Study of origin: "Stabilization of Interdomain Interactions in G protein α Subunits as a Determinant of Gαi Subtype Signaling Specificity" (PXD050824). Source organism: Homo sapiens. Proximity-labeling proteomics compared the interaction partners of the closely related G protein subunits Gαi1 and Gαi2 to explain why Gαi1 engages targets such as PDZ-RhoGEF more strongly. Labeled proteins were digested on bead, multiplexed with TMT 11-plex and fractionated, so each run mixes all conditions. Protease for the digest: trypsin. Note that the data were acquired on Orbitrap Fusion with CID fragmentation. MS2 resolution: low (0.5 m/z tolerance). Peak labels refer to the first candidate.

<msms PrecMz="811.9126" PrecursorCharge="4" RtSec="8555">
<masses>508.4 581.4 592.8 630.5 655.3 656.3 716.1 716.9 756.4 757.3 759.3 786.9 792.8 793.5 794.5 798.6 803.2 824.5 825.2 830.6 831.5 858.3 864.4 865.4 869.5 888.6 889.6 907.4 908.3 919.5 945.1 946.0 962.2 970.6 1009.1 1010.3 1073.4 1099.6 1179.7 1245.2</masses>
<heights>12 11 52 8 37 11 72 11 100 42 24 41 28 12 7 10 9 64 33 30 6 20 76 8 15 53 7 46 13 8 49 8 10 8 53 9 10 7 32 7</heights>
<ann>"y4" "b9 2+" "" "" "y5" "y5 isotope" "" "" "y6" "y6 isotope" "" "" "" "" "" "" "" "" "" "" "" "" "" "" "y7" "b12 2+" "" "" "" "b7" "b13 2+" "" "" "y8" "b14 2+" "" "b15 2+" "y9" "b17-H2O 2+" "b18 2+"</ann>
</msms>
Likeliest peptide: [TMT6plex]-STEDGAELEEQK[TMT6plex]LQEETITFFDAR [probable, 90%]
Molecular formula: C135[13C]8H224N32[15N]2O51
Share of listed intensity explained: 43%
Protein: Protein AHNAK2 (AHNAK2, Q8IVF2)
Protein positions: 5714-5737
Protein's organism: Homo sapiens